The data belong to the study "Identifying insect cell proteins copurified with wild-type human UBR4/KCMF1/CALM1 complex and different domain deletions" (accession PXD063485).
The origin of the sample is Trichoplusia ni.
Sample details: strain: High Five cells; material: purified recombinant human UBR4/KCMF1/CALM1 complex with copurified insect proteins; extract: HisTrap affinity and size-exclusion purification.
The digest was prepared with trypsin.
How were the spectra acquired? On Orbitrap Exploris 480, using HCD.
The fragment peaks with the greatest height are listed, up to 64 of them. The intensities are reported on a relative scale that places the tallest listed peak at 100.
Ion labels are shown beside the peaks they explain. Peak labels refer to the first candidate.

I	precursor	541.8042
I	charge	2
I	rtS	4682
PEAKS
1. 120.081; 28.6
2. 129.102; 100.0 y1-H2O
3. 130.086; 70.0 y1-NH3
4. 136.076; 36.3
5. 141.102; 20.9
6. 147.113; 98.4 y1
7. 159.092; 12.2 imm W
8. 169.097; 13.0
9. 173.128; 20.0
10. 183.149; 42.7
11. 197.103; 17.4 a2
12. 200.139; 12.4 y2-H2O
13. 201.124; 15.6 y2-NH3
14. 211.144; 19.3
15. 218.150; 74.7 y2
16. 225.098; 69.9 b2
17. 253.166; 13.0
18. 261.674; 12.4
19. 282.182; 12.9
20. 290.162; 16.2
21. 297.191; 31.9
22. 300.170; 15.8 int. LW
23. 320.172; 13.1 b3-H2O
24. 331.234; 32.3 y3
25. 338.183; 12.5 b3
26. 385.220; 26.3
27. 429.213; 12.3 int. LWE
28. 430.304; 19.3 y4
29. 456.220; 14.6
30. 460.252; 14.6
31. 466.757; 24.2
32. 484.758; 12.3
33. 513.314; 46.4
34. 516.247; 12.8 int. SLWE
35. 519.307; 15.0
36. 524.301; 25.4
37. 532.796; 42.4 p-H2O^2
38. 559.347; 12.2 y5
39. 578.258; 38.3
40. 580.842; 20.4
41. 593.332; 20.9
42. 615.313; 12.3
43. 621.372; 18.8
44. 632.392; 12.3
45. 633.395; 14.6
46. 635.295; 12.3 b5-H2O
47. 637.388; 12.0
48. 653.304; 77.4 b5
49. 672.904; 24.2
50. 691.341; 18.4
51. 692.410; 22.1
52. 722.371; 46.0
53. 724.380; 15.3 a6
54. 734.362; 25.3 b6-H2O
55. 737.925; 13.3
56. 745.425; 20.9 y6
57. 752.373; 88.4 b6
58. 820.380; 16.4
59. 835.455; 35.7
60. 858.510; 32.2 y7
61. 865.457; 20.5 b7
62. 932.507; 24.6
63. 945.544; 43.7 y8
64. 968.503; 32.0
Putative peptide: HSLWEVLAK
Estimated probability: 0.99
Modified residues: none
Precursor mass error: +1.7 ppm
Matched intensity: 54%
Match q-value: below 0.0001
Species: Trichoplusia ni
Measured neutral mass: 1081.594 Da